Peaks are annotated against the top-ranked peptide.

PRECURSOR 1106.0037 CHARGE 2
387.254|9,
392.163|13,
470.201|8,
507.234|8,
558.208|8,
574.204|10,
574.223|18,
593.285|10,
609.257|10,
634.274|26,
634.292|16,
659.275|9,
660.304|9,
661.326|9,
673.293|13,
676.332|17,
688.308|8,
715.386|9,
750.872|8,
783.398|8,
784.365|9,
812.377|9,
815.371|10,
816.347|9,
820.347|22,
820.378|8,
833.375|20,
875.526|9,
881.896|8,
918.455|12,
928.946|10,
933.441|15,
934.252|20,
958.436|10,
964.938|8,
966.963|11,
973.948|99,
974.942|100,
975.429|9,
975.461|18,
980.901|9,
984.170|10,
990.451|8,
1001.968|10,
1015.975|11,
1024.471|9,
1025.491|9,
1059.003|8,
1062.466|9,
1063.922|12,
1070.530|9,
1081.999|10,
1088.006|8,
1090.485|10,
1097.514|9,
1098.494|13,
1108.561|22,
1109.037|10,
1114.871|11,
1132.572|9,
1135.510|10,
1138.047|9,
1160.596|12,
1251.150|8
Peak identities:
- y5, 574.223
- b6, 634.292
- y6, 673.293
- b9-H2O, 815.371
- b9-NH3, 816.347
- y7, 820.378
- b9, 833.375
- y18++, 881.896
- y8, 933.441
- b11-NH3, 958.436
- y20-H2O++, 964.938
- y20++, 973.948
- b11, 975.461
- y21-NH3++, 1015.975
- y21++, 1024.471
- b12, 1062.466
Top candidate: YTPSGQAGAAASESLFVSN[Ammonia-loss]HAY (70%) or none of these (30%)
Precursor neutral mass: 2209.993 Da

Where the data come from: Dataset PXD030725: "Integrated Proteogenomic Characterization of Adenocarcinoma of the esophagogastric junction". Sample from Homo sapiens. Sample details: material: esophagogastric junction tissue. The protease here was trypsin. Acquired on autoflex.